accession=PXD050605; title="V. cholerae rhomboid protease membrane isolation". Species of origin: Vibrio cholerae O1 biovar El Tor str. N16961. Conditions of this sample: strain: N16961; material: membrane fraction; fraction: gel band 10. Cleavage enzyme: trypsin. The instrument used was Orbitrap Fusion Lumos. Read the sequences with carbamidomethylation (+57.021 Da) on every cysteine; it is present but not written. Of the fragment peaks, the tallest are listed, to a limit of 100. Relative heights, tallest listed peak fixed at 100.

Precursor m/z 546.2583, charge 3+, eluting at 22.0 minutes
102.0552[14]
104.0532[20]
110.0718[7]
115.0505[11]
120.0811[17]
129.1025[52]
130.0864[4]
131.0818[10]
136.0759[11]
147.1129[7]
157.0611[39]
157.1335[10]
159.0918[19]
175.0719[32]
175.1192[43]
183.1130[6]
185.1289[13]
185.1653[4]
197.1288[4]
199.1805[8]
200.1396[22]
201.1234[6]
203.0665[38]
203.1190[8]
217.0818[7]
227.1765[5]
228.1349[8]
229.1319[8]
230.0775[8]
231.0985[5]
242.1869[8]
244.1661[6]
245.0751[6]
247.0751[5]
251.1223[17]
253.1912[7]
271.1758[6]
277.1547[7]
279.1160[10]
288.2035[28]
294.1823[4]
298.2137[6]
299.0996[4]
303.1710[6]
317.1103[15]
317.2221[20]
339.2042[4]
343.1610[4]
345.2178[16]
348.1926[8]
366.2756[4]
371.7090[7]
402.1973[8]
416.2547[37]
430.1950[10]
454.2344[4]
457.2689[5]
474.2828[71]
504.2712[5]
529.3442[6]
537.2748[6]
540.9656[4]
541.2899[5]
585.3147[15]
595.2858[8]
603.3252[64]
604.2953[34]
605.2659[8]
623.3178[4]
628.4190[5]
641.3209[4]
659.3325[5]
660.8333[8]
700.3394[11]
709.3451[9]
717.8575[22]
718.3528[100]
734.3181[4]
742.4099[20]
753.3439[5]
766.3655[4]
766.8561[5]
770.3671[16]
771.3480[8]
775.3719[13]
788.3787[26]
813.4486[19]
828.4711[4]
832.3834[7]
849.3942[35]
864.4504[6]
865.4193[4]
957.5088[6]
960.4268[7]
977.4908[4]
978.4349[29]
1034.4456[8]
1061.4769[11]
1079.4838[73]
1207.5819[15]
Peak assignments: [(175.1192, "y1"), (288.2035, "y2"), (474.2828, "y3"), (603.3252, "y4"), (718.3528, "y5"), (849.3942, "y6"), (978.4349, "y7"), (1079.4838, "y8"), (1207.5819, "y9"), (604.2953, "y9²⁺"), (660.8333, "y10²⁺"), (717.8575, "y11²⁺"), (775.3719, "y12²⁺"), (203.0665, "b2"), (317.1103, "b3"), (430.1950, "b4"), (659.3325, "b6"), (788.3787, "b7"), (1034.4456, "b9"), (271.1758, "y2-NH3"), (229.1319, "y3-NH3²⁺"), (585.3147, "y4-H2O"), (700.3394, "y5-H2O"), (960.4268, "y7-H2O"), (1061.4769, "y8-H2O"), (595.2858, "y9-H2O²⁺"), (709.3451, "y11-NH3²⁺"), (766.3655, "y12-H2O²⁺"), (766.8561, "y12-NH3²⁺"), (299.0996, "b3-H2O"), (641.3209, "b6-H2O"), (770.3671, "b7-H2O"), (771.3480, "b7-NH3"), (175.0719, "a2"), (402.1973, "a4"), (200.1396, "internal NL-CO"), (217.0818, "internal DE-CO"), (228.1349, "internal NL"), (230.0775, "internal DN"), (231.0985, "internal TE"), (242.1869, "internal LK"), (245.0751, "internal DE"), (247.0751, "internal MD"), (343.1610, "internal DNL"), (102.0552, "imm E"), (104.0532, "imm M"), (159.0918, "imm W")]
Best match: SDNLKTEMDEWIR
Assignment confidence: secure, 99%
Mods: none; Precursor mass error: -2.0 ppm; Matched intensity: 64%; Bond coverage: 12 of 12; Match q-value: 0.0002; Taxon: Vibrio cholerae; Neutral mass: 1635.753 Da